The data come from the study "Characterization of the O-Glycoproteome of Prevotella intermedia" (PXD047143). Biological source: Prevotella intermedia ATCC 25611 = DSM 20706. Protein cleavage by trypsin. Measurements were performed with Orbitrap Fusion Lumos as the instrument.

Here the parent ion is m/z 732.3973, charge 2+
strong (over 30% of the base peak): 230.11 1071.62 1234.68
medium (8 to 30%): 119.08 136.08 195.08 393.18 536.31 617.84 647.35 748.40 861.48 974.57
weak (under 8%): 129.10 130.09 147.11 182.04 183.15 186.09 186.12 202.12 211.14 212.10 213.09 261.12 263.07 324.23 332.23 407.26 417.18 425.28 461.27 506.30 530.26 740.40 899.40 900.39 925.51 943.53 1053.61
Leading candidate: TQYPILTWEGKK, 0.99
Formula: C69H106N16O19
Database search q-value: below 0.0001
Precursor neutral mass: 1462.780 Da
Order not fixed by the main ion series: T1-Q2, G10-K11
Fragment annotation: y1-H2O (129.10), y1-NH3 (130.09), immonium Y (136.08), y1 (147.11), internal PI-CO (183.15), internal GK (186.12), a2 (202.12), internal PI (211.14), b2-H2O (212.10), b2-NH3 (213.09), b2 (230.11), internal YP (261.12), internal PIL (324.23), y3 (332.23), b3 (393.18), internal TWE (417.18), internal PILT (425.28), y4 (461.27), internal LTWE (530.26), y9(2+) (536.31), y10(2+) (617.84), y5 (647.35), internal PILTWE (740.40), y6 (748.40), y7 (861.48), y8 (974.57), y9-H2O (1053.61), y9 (1071.62), y10 (1234.68)